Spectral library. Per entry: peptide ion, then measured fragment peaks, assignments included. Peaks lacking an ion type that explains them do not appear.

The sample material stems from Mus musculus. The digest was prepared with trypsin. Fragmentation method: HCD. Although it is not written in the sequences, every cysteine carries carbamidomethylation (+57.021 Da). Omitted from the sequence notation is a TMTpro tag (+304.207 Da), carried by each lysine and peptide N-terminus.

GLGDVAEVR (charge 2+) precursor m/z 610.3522
• 274.187 1.00 "y2"
• 573.336 0.86 "y5"
• 946.516 0.85 "b7"
• 647.368 0.74 "b4"
• 175.119 0.45 "y1"
• 817.474 0.25 "b6"
• 746.437 0.22 "b5"
• 257.161 0.11 "y2-NH3"
• 1045.588 0.11 "b8"
• 158.092 0.09 "y1-NH3"
• 745.384 0.08 "y7"
• 918.521 0.08 "a7"
• 362.236 0.07 "b1"
• 475.320 0.06 "b2"
• 858.468 0.06 "y8"
• 601.350 0.06 "p-H2O^2"
• 201.087 0.04 "int. AE"
• 474.267 0.04 "y4"
• 305.215 0.03 "cleaved tag"
• 688.361 0.03 "y6"
• 532.342 0.03 "b3"
• 300.155 0.03 "int. VAE"
• 447.326 0.02 "a2"
• 457.242 0.02 "y4-NH3"
Probability: 99%

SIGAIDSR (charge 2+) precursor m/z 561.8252
• 262.151 1.00 "y2"
• 861.500 0.66 "b6"
• 175.119 0.10 "y1"
• 633.389 0.09 "b4"
• 392.246 0.05 "b1"
• 746.472 0.05 "b5"
• 245.124 0.04 "y2-NH3"
• 158.092 0.03 "y1-NH3"
• 505.331 0.03 "b2"
• 552.821 0.03 "p-H2O^2"
• 360.151 0.02 "y3-NH3"
• 618.314 0.02 "y6"
• 305.214 0.02 "cleaved tag"
Probability: 99%

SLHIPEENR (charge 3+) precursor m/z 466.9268
• 644.298 1.00 "y5"
• 505.330 0.60 "b2"
• 321.698 0.43 "b3^2"
• 642.389 0.29 "b3"
• 322.654 0.14 "y5^2"
• 392.247 0.10 "b1"
• 289.162 0.09 "y2"
• 757.384 0.08 "y6"
• 614.395 0.07 "a3"
• 418.204 0.07 "y3"
• 547.247 0.07 "y4"
• 175.119 0.06 "y1"
• 627.273 0.05 "y5-NH3"
• 487.320 0.05 "b2-H2O"
• 477.336 0.05 "a2"
• 227.103 0.03 "int. PE"
• 755.473 0.03 "b4"
• 199.108 0.03 "int. PE-CO"
• 356.145 0.02 "int. PEE"
• 272.136 0.02 "y2-NH3"
• 378.240 0.02 "b4^2"
• 158.092 0.02 "y1-NH3"
• 223.155 0.02 "int. LH-CO"
• 626.289 0.01 "y5-H2O"
• 727.479 0.01 "a4"
• 251.150 0.01 "int. LH"
• 894.444 0.01 "y7"
Probability: 99%

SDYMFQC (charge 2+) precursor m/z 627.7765
• 801.377 1.00 "b4"
• 120.081 0.73 "immonium F"
• 670.336 0.72 "b3"
• 179.048 0.37 "y1"
• 507.273 0.35 "b2"
• 290.080 0.34 "y2-NH3"
• 948.445 0.34 "b5"
• 289.097 0.33 "y2-H2O"
• 773.382 0.18 "a4"
• 920.451 0.17 "a5"
• 1076.503 0.14 "b6"
• 276.134 0.13 "int. FQ"
• 307.107 0.09 "y2"
• 642.342 0.08 "a3"
• 136.076 0.07 "immonium Y"
• 1048.511 0.05 "a6"
• 392.247 0.05 "b1"
• 437.149 0.04 "y3-NH3"
• 454.175 0.03 "y3"
• 305.215 0.02 "cleaved tag"
Probability: 99%